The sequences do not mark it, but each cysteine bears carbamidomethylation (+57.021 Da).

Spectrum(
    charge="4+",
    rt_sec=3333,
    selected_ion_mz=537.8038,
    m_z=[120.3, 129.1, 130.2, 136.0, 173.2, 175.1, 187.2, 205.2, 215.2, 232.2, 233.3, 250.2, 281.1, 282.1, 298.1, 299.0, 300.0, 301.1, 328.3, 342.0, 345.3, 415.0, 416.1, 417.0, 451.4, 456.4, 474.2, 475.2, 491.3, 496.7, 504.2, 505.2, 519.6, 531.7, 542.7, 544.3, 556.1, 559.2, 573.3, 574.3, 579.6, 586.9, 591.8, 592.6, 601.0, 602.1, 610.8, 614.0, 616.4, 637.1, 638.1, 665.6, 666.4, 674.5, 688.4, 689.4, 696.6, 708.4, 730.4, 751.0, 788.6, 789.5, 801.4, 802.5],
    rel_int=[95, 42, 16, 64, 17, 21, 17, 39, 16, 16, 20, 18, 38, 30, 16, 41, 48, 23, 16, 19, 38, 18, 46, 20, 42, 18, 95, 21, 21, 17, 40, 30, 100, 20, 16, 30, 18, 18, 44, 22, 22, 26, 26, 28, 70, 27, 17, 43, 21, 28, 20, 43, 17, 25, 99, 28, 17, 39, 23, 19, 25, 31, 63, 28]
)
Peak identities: 175.1 [y1], 232.2 [y2], 345.3 [y3], 173.2 [y3^2], 474.2 [y4], 573.3 [y5], 688.4 [y6], 801.4 [y7], 696.6 [b6], 519.6 [b10^2], 601.0 [b11^2], 674.5 [b12^2], 788.6 [b14^2], 591.8 [b11-18^2], 120.3 [immonium F], 136.0 [immonium Y], 475.2 [y4 13C], 574.3 [y5 13C], 689.4 [y6 13C], 802.5 [y7 13C]
Possible peptides:
* ARKQIVAGVNYFLDVELGR	very strong
Mods: none; Molecular formula: C97H158N28O27; Calculated monoisotopic mass: 2147.1851 Da; Error: +0.5 ppm; Matched intensity: 44%; Cleavages seen: 10 of 18; Organism: Homo sapiens; Residues the ladder does not order: A1-V6, A7-N10

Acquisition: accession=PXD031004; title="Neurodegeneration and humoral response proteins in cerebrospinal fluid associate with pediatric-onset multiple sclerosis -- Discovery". Species sampled: Homo sapiens. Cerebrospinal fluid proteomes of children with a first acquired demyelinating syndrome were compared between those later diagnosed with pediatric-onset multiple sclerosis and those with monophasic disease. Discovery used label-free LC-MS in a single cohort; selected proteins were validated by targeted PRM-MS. Sample details: material: cerebrospinal fluid; time: first demyelinating attack. Digestion protease: trypsin. The mass spectrometer was Orbitrap Fusion. Fragment masses are of low resolution, good to about 0.5 m/z.